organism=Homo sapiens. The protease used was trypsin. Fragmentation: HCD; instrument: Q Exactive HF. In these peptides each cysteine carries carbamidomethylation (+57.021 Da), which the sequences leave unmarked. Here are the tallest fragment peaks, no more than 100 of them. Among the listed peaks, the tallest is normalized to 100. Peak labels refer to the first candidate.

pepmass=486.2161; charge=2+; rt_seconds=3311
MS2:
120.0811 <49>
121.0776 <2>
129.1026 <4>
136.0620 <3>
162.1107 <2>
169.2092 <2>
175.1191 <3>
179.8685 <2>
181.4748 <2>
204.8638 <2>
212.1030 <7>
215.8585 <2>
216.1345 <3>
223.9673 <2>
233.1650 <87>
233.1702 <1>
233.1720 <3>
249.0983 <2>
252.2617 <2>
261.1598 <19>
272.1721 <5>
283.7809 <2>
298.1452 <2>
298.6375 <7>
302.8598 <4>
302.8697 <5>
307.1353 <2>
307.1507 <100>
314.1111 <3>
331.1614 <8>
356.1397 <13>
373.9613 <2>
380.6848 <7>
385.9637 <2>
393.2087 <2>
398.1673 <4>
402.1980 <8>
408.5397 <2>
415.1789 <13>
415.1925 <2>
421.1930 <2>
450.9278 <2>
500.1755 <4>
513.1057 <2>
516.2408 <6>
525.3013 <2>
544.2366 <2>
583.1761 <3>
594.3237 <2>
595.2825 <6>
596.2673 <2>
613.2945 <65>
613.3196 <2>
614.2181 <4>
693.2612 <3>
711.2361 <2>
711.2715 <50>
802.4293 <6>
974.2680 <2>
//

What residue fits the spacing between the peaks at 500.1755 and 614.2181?
The residue mass of asparagine (N) is 114.0429, which matches the gap of 114.0426.

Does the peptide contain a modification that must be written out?
Yes, namely phosphorylation on S7.

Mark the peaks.
307.1507 (y6-H3PO4^2) | 233.1650 (a2) | 613.2945 (y6-H3PO4) | 711.2715 (y6) | 120.0811 (F immonium) | 261.1598 (b2) | 356.1397 (y6^2) | 402.1980 (y4-H3PO4) | 331.1614 (y3-H3PO4) | 212.1030 (int(PN)) | 380.6848 (y7-H3PO4^2) | 516.2408 (y5-H3PO4) | 129.1026 (y1-H2O) | 398.1673 (int(PNAD)) | 500.1755 (y4) | 614.2181 (y5) | 314.1111 (y2) | 693.2612 (y6-H2O) | 216.1345 (y2-H3PO4)

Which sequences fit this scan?
#1 LFPNADS(+79.97)K: firm

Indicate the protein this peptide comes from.
Mitogen-activated protein kinase 1 (MAPK1, P28482), residues 278 to 285.

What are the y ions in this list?
y2, y4, y5 and y6.